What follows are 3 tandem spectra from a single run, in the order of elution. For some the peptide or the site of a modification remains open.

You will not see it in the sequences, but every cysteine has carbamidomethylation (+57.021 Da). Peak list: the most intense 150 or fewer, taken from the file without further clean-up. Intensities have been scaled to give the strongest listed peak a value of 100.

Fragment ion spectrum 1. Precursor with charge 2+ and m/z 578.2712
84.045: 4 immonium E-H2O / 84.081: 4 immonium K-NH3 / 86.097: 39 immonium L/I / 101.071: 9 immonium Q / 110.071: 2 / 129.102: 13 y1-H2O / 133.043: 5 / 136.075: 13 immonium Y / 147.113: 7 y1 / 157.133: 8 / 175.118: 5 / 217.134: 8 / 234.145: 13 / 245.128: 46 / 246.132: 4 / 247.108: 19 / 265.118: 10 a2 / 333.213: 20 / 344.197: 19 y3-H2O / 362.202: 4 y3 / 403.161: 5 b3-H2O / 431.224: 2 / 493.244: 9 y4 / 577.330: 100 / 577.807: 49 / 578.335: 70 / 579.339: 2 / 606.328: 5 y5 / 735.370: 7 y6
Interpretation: EYQELMNTK - 95%
Formula: C49H78N12O18S
Monoisotopic mass: 1154.5278 Da

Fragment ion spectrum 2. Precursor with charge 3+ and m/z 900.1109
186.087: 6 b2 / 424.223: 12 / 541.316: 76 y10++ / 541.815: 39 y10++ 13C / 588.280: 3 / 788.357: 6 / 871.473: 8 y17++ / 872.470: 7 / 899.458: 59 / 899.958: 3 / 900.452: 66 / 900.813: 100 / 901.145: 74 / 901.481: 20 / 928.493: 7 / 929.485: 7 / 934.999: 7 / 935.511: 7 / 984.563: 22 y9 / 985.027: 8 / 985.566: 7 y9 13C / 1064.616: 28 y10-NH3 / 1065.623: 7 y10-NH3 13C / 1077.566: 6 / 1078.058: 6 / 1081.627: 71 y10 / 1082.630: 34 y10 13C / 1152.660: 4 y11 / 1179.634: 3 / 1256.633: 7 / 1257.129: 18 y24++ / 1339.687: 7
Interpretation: ANNGDAWVEAGGKEM[+15.9949]APPQISAEVLK - 60%

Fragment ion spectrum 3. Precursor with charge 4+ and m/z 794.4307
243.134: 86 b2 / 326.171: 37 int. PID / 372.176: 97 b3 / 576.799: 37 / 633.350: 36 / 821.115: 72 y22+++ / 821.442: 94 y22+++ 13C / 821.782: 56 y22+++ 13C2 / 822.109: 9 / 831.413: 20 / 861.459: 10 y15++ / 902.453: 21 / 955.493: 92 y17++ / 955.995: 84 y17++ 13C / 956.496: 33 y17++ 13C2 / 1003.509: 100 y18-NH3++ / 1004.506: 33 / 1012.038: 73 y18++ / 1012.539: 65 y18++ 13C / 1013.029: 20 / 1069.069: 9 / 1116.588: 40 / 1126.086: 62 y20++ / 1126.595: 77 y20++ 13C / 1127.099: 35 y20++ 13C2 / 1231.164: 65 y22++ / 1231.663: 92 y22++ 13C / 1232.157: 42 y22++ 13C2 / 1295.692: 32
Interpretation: IEELTGAPIDIISTGPDRNETIVLRHPFA - 90%
Formula: C141H228N38O45
Monoisotopic mass: 3173.6721 Da

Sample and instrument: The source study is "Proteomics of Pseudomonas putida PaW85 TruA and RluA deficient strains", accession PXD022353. The sample was obtained from Pseudomonas putida KT2440. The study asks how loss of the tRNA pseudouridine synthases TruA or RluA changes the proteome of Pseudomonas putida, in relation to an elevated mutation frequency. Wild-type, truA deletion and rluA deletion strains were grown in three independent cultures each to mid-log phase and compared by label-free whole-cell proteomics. Sample conditions: strain: PaW85 (KT2440 isogenic); material: whole cells; genotype: wild type; medium: M9 glucose + casamino acids; time: mid-log phase. Digest: trypsin. Tandem mass spectra were obtained on LTQ Orbitrap XL.